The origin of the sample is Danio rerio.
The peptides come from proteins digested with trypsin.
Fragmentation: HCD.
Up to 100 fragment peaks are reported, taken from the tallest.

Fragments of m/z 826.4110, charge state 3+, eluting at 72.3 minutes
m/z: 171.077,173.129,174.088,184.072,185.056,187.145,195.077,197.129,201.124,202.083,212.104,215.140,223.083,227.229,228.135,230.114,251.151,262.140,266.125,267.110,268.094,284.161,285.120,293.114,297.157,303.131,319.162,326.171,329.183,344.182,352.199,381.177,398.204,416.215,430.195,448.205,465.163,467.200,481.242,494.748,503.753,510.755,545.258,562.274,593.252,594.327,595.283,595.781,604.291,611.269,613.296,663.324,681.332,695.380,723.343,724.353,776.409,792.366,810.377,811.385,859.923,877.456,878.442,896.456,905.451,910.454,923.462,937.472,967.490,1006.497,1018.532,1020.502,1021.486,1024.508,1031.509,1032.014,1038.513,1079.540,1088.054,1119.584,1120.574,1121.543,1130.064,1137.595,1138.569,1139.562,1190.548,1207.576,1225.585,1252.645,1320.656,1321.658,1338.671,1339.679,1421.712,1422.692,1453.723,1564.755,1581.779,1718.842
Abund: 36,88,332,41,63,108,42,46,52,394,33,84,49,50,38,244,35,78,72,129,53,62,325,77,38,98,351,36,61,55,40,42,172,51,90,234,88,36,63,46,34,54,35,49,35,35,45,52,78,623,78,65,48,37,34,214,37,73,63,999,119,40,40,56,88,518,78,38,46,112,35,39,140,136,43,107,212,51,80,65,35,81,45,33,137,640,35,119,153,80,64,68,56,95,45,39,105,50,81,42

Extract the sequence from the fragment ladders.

The precursor, m/z 826.4110 with charge state 3+, has neutral mass 2476.211 Da.

y series, read from the C-terminus, starting from water plus a proton (19.018):
y2 262.140: +243.122 = a gap consistent with D + K, or R + S
y3 319.162: +57.022 = G
y4 448.205: +129.043 = E
y5 611.269: +163.064 = Y
y6 724.353: +113.084 = L/I
y7 811.385: +87.032 = S
y8 910.454: +99.069 = V
y9 1038.513: +128.059 = Q
y10 1139.562: +101.049 = T
y11 1252.645: +113.083 = L/I
y12 1339.679: +87.034 = S
y13 1453.723: +114.044 = N
y14 1581.779: +128.056 = Q
y15 1718.842: +137.063 = H
From: last y ion; to: whole peptide (MH+); difference: 758.38 = a gap, not read here

b ions read from the N-terminal end; the starting point is a proton (1.007):
b2 202.083: +201.076 = a gap consistent with N + S
b3 303.131: +101.048 = T
b4 416.215: +113.084 = L/I
b5 545.258: +129.043 = E
b? 896.456: +351.198 = a gap, not read here
b? 1024.508: +128.052 = Q
b? 1225.585: +201.077 = a gap consistent with N + S
b? 1338.671: +113.086 = L/I

b 545.258 plus y 1718.842 differs from the neutral mass plus two protons by 214.13 = a gap consistent with L/I + T

Reading, N- to C-terminus: (201.076 Da)TLE(214.13 Da)HQNSLTQVSLYEG(243.122 Da) (unresolved stretches are given as masses). Read L as L or I.

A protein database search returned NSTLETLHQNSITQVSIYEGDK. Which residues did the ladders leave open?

The gap of 201.076 is NS, calculated 201.075.
The gap of 214.13 is TL, calculated 214.132.
The gap of 243.122 is DK, calculated 243.122.
Calculated mass 2476.208 Da; observed 2476.211 Da.

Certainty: confident
Peak identities:
mz,ion
173.129,SI-CO internal
174.088,a2
184.072,b2-H2O
185.056,b2-NH3
187.145,TL-CO internal
197.129,TL-H2O internal
201.124,SI internal
202.083,b2
212.104,TQ-H2O internal
215.140,TL internal
228.135,QV internal
230.114,TQ internal
251.151,LH internal
262.140,y2
266.125,HQ internal
285.120,b3-H2O
293.114,YE internal
303.131,b3
319.162,y3
326.171,TLE-H2O internal
329.183,TQV internal
344.182,TLE internal
352.199,TLH internal
398.204,b4-H2O
416.215,b4
430.195,y4-H2O
448.205,y4
465.163,YEGD internal
467.200,HQNS internal
481.242,ETLH internal
503.753,b9-H2O^2
510.755,y9-H2O^2
545.258,b5
604.291,b11-H2O^2
611.269,y5
613.296,b11^2
724.353,y6
811.385,y7
859.923,y15^2
878.442,b8-H2O
896.456,b8
910.454,y8
1006.497,b9-H2O
1020.502,y9-H2O
1021.486,y9-NH3
1024.508,b9
1031.509,y18^2
1038.513,y9
1079.540,y19-NH3^2
1088.054,y19^2
1130.064,y20-NH3^2
1139.562,y10
1207.576,b11-H2O
1225.585,b11
1252.645,y11
1320.656,b12-H2O
1321.658,b12-H2O+i
1338.671,b12
1339.679,y12
1421.712,b13-H2O
1422.692,b13-NH3
1453.723,y13
1564.755,y14-NH3
1581.779,y14
1718.842,y15